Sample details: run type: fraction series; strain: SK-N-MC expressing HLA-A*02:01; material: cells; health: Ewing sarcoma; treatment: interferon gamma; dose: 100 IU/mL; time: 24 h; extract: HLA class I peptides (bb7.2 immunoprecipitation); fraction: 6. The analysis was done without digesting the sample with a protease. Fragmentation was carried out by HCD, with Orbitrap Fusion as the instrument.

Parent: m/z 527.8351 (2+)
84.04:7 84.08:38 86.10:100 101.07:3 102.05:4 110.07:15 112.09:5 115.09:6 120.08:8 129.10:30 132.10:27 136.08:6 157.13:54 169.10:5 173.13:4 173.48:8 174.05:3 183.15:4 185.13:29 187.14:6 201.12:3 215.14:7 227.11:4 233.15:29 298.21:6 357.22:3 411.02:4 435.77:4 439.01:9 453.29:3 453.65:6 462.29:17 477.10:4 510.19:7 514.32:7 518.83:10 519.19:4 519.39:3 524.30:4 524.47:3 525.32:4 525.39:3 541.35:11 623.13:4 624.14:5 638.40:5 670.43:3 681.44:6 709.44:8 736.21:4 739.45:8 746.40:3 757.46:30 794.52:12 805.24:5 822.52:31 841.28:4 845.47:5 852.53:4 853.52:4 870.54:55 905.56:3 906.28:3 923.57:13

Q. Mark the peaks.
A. 132.10 -> y1; 233.15 -> y2; 514.32 -> y5; 670.43 -> y6; 757.46 -> y7; 870.54 -> y8; 435.77 -> y8^2; 185.13 -> b2; 298.21 -> b3; 541.35 -> b5; 638.40 -> b6; 709.44 -> b7; 822.52 -> b8; 923.57 -> b9; 462.29 -> b9^2; 215.14 -> y2-H2O; 739.45 -> y7-H2O; 852.53 -> y8-H2O; 853.52 -> y8-NH3; 905.56 -> b9-H2O; 453.29 -> b9-H2O^2; 157.13 -> a2; 681.44 -> a7; 794.52 -> a8; 518.83 -> precursor-H2O^2; 169.10 -> int(PA); 173.13 -> int(LS-CO); 201.12 -> int(LS); 357.22 -> int(LSR); 86.10 -> immonium L/I; 112.09 -> immonium R-NH3

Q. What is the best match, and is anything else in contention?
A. ALLSRPALTL
Est. probability: 99%